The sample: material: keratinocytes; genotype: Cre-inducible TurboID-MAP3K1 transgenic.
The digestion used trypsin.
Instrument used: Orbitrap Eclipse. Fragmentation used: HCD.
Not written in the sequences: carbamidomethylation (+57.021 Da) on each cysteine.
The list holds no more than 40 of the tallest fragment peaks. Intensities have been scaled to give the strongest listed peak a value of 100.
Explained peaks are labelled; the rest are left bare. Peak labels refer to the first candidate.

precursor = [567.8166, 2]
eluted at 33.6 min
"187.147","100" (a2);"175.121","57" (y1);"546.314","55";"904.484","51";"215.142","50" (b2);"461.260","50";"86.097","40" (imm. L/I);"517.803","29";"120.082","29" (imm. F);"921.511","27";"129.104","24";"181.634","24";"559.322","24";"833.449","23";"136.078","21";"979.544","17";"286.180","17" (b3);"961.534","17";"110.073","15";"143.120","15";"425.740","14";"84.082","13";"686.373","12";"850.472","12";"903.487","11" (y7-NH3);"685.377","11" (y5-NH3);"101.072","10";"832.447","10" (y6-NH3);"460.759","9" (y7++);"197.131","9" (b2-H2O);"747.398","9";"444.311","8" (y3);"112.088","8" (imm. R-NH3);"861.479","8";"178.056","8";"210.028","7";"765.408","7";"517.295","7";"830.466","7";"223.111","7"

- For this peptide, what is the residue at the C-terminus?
  It is arginine (R).

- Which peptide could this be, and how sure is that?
  TLAFEELRR
Confidence: 99%

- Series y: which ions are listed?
  y1, y3 and y7.

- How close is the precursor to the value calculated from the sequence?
  Theory gives m/z 567.8169; the error is then -0.6 ppm.

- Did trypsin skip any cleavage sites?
  Yes: after R8 (1 in all).

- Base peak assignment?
  Ion a2 is the peak at m/z 187.147: the first 2 residues (TL), charge 1+, minus CO.